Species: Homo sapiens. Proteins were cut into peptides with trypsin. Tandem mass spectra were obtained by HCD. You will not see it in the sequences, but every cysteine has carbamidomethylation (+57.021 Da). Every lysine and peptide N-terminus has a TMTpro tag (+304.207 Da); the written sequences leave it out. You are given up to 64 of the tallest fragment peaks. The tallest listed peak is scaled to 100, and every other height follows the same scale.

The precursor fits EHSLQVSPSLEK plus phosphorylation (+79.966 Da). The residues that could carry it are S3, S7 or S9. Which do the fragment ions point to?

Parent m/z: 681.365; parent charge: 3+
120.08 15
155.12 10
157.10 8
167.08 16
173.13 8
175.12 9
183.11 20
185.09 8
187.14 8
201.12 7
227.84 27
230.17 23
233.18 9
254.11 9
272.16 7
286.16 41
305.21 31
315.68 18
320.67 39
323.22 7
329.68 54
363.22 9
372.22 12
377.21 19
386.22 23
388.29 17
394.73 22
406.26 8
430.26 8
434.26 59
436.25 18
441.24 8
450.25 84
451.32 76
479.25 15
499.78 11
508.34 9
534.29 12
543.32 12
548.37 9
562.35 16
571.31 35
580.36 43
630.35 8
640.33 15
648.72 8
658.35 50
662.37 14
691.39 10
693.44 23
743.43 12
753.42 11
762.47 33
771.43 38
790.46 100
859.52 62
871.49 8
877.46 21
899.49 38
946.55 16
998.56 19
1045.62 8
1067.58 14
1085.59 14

The modification must be on S9, not on S7, to fit y5 2+ at 479.25 and b7 at 1085.59. A fit to b3 2+ at 329.68, b5 2+ at 450.25 and b3 at 658.35 is obtained with S9 and not with S3. The location is S9: EHSLQVSPS(+79.97)LEK.

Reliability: 0.99
Peak annotations: 157.10 [int(SP-CO)] | 167.08 [int(SP-H2O)] | 173.13 [int(SL-CO)] | 183.11 [int(SL-H2O)] | 185.09 [int(SP)] | 201.12 [int(SL)] | 286.16 [b2 2+] | 305.21 [whole tag] | 320.67 [b3-H2O 2+] | 329.68 [b3 2+] | 377.21 [b4-H2O 2+] | 386.22 [b4 2+] | 406.26 [a1] | 430.26 [y5-H3PO4 2+] | 434.26 [b1] | 441.24 [b5-H2O 2+] | 450.25 [b5 2+] | 451.32 [y1] | 479.25 [y5 2+] | 499.78 [b6 2+] | 534.29 [b7-H2O 2+] | 543.32 [a2] | 562.35 [y2-H2O] | 571.31 [b2] | 580.36 [y2] | 630.35 [a3] | 640.33 [b3-H2O] | 658.35 [b3] | 693.44 [y3] | 743.43 [a4] | 753.42 [b4-H2O] | 762.47 [y4-H3PO4] | 771.43 [b4] | 859.52 [y5-H3PO4] | 871.49 [a5] | 899.49 [b5] | 946.55 [y6-H3PO4] | 998.56 [b6] | 1045.62 [y7-H3PO4] | 1067.58 [b7-H2O] | 1085.59 [b7]